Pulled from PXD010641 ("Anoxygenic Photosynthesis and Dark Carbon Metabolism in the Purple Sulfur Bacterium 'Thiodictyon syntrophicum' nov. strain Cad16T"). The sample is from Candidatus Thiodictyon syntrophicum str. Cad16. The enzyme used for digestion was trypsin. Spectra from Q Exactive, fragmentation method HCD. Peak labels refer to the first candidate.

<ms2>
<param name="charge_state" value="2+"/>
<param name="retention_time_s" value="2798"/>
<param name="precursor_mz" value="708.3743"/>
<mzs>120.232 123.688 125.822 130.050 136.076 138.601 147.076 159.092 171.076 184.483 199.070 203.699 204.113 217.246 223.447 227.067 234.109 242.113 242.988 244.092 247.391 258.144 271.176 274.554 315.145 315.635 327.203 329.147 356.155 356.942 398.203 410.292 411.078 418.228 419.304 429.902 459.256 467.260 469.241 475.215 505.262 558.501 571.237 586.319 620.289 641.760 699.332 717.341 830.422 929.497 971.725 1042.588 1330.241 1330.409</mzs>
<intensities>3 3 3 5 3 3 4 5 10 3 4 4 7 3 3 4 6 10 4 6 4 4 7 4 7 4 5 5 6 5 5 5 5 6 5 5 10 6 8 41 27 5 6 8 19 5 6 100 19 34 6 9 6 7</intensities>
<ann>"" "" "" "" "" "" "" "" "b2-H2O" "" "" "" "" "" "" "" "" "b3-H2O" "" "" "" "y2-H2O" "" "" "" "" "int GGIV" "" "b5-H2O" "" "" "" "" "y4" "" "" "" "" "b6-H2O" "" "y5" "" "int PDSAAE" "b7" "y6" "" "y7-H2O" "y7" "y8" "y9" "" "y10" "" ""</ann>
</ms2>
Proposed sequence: TSAGGIVIPDSAAEK
How sure: near certain, 99%
Mods: none | Explained intensity: 56% | Backbone bonds with an ion: 7 of 14 | Protein: Co-chaperonin GroES (groES, A0A2K8U4N1) | Protein positions: 20-34 | Species: Candidatus Thiodictyon